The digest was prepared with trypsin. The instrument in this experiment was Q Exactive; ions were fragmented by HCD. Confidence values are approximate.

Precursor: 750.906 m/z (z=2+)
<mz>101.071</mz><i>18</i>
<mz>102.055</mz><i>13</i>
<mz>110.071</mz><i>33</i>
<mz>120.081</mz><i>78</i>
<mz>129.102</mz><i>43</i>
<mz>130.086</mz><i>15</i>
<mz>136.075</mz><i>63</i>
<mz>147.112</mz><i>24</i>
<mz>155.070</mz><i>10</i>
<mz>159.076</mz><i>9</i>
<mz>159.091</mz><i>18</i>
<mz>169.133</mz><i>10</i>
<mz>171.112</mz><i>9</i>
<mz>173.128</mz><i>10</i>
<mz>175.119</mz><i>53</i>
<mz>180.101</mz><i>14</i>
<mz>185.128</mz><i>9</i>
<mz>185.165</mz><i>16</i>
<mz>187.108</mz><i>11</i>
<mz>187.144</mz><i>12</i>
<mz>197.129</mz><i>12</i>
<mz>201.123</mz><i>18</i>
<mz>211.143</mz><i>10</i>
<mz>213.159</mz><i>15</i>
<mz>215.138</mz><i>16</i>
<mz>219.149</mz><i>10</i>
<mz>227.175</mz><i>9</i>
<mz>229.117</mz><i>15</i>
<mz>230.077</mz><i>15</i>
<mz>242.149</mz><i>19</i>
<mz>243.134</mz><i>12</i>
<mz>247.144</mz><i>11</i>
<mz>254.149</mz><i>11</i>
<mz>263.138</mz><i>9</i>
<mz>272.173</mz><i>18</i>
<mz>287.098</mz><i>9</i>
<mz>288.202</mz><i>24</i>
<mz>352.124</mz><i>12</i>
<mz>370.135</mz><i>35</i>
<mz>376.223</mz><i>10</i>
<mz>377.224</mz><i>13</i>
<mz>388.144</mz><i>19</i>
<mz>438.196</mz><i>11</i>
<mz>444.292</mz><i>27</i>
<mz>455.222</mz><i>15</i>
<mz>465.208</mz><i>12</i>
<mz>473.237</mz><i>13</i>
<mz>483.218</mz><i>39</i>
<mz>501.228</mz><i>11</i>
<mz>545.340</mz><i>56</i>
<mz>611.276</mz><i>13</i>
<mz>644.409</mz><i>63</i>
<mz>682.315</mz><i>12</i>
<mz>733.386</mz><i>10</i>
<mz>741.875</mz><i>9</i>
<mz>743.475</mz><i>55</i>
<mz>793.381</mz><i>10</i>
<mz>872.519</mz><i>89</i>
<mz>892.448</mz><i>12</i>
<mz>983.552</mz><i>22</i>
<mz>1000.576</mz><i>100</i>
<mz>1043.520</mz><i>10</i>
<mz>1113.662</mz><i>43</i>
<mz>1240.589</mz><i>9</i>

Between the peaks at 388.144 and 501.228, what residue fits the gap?
Peak-to-peak difference 113.084; matches leucine or isoleucine (L/I), residue mass 113.084.

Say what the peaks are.
y1 +R = 175.119, y2 +L = 288.202, y4 +GV = 444.292, y5 +T = 545.340, y6 +V = 644.409, y7 +V = 743.475, y8 +E = 872.519, y9 +Q = 1000.576, y10 +L = 1113.662, b3 +GGD = 230.077, b4 +G = 287.098, b5 +T = 388.144, b6 +L = 501.228, y9-NH3 = 983.552, b5-H2O = 370.135, b6-H2O = 483.218, b7-H2O = 611.276, a6 = 473.237, internal GT = 159.076, internal VT-CO = 173.128, internal VL-CO = 185.165, internal TL-CO = 187.144, internal TL-H2O = 197.129, internal VT = 201.123, internal VL = 213.159, internal TL = 215.138, internal EV = 229.117, internal LQ = 242.149, Imm-Q = 101.071, Imm-E = 102.055

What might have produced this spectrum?
GGDGTLQEVVTGVLR
Confidence in the match: near certain, 99%

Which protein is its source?
Acylglycerol kinase, mitochondrial (AGK, Q53H12), residues 123 to 137.

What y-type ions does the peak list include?
y1, y2, y4, y5, y6, y7, y8, y9 and y10.

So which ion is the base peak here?
m/z 1000.576 is labelled y9, which refers to the last 9 residues (QEVVTGVLR), charge 1+.